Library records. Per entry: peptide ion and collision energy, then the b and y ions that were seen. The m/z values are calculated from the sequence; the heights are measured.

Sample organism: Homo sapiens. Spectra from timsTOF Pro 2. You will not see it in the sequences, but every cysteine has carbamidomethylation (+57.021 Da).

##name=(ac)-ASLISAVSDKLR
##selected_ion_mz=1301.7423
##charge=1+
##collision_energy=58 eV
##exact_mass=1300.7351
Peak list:
314.171; I=14 "b3"
514.287; I=41 "b5"
585.324; I=52 "b6"
717.425; I=100 "y6"
771.425; I=28 "b8"
788.462; I=65 "y7"
988.579; I=5 "y9"
1101.663; I=13 "y10"
1188.695; I=19 "y11"

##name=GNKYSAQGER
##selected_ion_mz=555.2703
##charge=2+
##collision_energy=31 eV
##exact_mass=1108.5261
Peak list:
300.167; I=100 "b3"
489.242; I=15 "y4"
550.262; I=14 "b5"
560.279; I=32 "y5"
647.311; I=39 "y6"
810.374; I=58 "y7"

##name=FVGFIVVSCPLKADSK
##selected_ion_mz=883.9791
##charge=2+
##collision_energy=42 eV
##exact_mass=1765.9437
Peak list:
247.144; I=13 "b2"
304.166; I=57 "b3"
349.172; I=57 "y3"
420.209; I=61 "y4"
451.234; I=28 "b4"
548.304; I=44 "y5"
564.318; I=76 "b5"
663.386; I=46 "b6"
758.441; I=43 "y7"
762.455; I=11 "b7"
918.471; I=11 "y8"
1005.503; I=54 "y9"
1009.518; I=54 "b9"
1104.572; I=76 "y10"
1106.570; I=26 "b10"
1203.640; I=100 "y11"
1316.724; I=12 "y12"
1520.814; I=24 "y14"
1620.845; I=43 "b15"

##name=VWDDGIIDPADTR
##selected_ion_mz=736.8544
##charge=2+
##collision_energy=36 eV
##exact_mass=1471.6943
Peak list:
276.167; I=45 "y2"
286.155; I=32 "b2"
401.182; I=26 "b3"
559.283; I=100 "y5"
573.230; I=17 "b5"
674.310; I=31 "y6"
686.314; I=31 "b6"
787.394; I=30 "y7"
799.398; I=14 "b7"
900.479; I=14 "y8"
957.500; I=39 "y9"
1072.527; I=13 "y10"
1187.554; I=20 "y11"

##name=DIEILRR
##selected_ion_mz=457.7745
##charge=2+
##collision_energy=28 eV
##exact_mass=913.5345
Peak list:
229.118; I=100 "b2"
331.220; I=32 "y2"
358.161; I=82 "b3"
444.304; I=80 "y3"
471.245; I=85 "b4"
557.388; I=40 "y4"
686.431; I=46 "y5"

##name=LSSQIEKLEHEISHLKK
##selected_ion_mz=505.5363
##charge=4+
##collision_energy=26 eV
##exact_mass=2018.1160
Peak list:
388.292; I=38 "y3"
525.351; I=60 "y4"
583.314; I=60 "b10++"
612.383; I=47 "y5"
802.462; I=100 "y13++"
854.509; I=57 "y7"
991.568; I=22 "y8"
1120.611; I=22 "y9"

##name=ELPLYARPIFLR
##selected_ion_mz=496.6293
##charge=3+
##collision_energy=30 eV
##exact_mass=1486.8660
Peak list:
436.777; I=52 "y7++"
518.309; I=100 "y8++"
574.851; I=72 "y9++"
616.334; I=23 "b5"
623.377; I=50 "y10++"
645.408; I=26 "y5"

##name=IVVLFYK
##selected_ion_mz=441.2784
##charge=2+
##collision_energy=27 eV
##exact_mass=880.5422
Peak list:
213.160; I=12 "b2"
310.176; I=40 "y2"
312.228; I=5 "b3"
457.245; I=48 "y3"
570.329; I=12 "y4"
669.397; I=100 "y5"
768.465; I=12 "y6"

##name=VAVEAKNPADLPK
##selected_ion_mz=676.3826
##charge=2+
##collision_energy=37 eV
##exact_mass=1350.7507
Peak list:
244.166; I=69 "y2"
270.181; I=34 "b3"
357.250; I=29 "y3"
399.224; I=86 "b4"
470.261; I=29 "b5"
472.277; I=49 "y4"
543.314; I=27 "y5"
598.356; I=13 "b6"
640.366; I=25 "y6"
712.399; I=55 "b7"
754.409; I=100 "y7"
880.489; I=30 "b9"
882.504; I=51 "y8"
953.541; I=67 "y9"
995.516; I=12 "b10"
1082.584; I=17 "y10"
1108.600; I=27 "b11"
1181.652; I=76 "y11"
1252.690; I=45 "y12"

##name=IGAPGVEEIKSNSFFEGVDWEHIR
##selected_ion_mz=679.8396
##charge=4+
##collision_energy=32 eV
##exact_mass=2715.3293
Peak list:
242.150; I=24 "b3"
428.209; I=37 "y6++"
506.254; I=100 "y8++"
554.305; I=35 "y4"
740.384; I=39 "y5"
761.360; I=61 "y12++"
1011.501; I=18 "y8"
1047.008; I=18 "y17++"
1140.543; I=18 "y9"
1287.612; I=63 "y10"

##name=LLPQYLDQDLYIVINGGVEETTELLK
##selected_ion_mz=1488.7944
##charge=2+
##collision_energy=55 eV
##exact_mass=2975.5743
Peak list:
502.324; I=68 "y4"
1199.631; I=100 "b10"
1289.658; I=35 "y12"
1501.811; I=39 "y14"
1574.846; I=77 "b13"

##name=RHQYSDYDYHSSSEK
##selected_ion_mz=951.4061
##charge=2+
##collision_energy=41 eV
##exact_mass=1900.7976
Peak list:
422.226; I=56 "b3"
450.219; I=53 "y4"
672.321; I=43 "b5"
674.310; I=61 "y6"
787.348; I=19 "b6"
952.401; I=100 "y8"
1065.438; I=14 "b8"
1115.464; I=14 "y9"

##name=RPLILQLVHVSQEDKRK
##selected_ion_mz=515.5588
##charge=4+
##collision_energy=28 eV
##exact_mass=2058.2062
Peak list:
303.214; I=17 "y2"
367.245; I=40 "b3"
431.309; I=27 "y3"
445.738; I=18 "y7++"
480.329; I=27 "b4"
495.272; I=31 "y8++"
535.845; I=47 "b9++"
546.336; I=13 "y4"
563.802; I=82 "y9++"
585.380; I=28 "b10++"
593.413; I=38 "b5"
613.336; I=63 "y10++"
669.878; I=40 "y11++"
675.378; I=13 "y5"
721.472; I=100 "b6"
733.907; I=38 "y12++"
834.556; I=35 "b7"
890.469; I=15 "y7"
989.537; I=33 "y8"
1126.596; I=27 "y9"